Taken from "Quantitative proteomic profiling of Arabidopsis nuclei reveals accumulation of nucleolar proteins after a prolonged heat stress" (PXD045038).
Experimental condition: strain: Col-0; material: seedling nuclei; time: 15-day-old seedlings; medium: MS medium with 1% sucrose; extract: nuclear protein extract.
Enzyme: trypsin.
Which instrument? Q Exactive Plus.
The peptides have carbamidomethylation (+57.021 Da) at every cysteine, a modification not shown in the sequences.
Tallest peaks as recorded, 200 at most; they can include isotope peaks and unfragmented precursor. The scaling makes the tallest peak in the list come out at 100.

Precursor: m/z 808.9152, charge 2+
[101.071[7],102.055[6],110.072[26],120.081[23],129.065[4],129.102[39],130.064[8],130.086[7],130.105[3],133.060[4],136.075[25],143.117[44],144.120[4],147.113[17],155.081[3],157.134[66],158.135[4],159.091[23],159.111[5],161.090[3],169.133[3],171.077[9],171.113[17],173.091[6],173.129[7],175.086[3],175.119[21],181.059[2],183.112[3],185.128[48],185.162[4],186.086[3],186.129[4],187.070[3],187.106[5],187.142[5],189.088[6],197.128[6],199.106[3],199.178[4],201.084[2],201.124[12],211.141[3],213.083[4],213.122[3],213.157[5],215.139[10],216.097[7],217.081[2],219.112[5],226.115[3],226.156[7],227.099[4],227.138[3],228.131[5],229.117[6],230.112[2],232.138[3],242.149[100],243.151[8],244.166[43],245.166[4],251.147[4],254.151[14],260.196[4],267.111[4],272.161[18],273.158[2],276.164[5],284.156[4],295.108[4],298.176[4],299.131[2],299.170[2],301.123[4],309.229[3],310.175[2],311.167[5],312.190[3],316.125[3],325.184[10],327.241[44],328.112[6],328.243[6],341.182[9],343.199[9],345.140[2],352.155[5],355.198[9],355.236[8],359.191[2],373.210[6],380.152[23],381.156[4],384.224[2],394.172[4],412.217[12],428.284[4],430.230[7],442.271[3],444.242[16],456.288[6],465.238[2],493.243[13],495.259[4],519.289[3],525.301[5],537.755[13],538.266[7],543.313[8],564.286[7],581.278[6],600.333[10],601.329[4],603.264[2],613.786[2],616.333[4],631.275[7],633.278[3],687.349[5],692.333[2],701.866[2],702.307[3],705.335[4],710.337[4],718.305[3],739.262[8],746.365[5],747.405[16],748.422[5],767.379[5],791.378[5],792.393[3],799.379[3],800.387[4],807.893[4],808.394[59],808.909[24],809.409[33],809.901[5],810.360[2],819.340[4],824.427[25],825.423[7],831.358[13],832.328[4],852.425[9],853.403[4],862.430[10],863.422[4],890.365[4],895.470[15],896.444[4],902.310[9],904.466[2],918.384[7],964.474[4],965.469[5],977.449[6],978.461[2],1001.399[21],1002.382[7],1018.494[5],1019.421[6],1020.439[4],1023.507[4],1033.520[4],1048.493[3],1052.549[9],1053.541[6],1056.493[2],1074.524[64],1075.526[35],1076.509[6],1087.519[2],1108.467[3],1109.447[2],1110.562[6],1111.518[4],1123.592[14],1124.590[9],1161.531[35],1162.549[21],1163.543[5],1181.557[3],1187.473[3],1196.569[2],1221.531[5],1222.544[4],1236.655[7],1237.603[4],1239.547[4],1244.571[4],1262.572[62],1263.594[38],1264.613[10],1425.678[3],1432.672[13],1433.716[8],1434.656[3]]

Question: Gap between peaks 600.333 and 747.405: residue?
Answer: Gap: 147.072 | Match: phenylalanine (F) | Residue mass: 147.068

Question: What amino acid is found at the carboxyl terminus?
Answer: K, that is, lysine.

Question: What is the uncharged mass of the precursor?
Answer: A neutral mass of 1615.816 Da follows from (m/z − 1.00728) × 2.

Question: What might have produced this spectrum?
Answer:
  AIGITSPDDFGVAEPK | 99%

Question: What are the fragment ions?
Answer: y1 at 147.113, y2 at 244.166, y3 at 373.210, y4 at 444.242, y6 at 600.333, y7 at 747.405, y8 at 862.430, y9 at 977.449, y10 2+ at 537.755, y11 at 1161.531, y11 2+ at 581.278, y12 at 1262.572, y14 at 1432.672, b2 at 185.128, b3 at 242.149, b4 at 355.236, b5 at 456.288, b6 at 543.313, b11 at 1074.524, y1-H2O at 129.102, y1-NH3 at 130.086, y2-H2O at 226.156, y2-NH3 at 227.138, y3-H2O at 355.198, y12-H2O at 1244.571, b6-H2O at 525.301, b9-H2O at 852.425, b11-H2O at 1056.493, a2 at 157.134, a4 at 327.241, a5 at 428.284, precursor-NH3 2+ at 800.387, precursor 2+ at 808.909, int. IG-CO at 143.117, int. TS-CO at 161.090, int. TS-H2O at 171.077, int. IG at 171.113, int. IT-CO at 187.142, int. TS at 189.088, int. IT-H2O at 197.128, int. IT at 215.139, int. GIT-H2O at 254.151, int. GIT at 272.161, int. PDD at 328.112, int. GITS at 359.191, int. PDDFGV at 631.275, E immonium at 102.055, F immonium at 120.081, y1-H2O M+1 at 130.105, int. IG-CO M+1 at 144.120, a2 M+1 at 158.135, b2 M+1 at 186.129, b3 M+1 at 243.151, a4 M+1 at 328.243, precursor 2+ M+1 at 809.409, y9 M+1 at 978.461, b11 M+1 at 1075.526

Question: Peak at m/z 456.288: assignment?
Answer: The peak at m/z 456.288 is assigned to b5, which represents the first 5 residues (AIGIT), charge 1+.

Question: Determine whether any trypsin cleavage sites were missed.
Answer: None.

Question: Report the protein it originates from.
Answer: Protein CHLORORESPIRATORY REDUCTION 6, chloroplastic (CRR6, O82258), residues 101 to 116 (shared; other genes: 1).

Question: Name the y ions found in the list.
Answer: y1, y2, y3, y4, y6, y7, y8, y9, y10, y11, y12 and y14.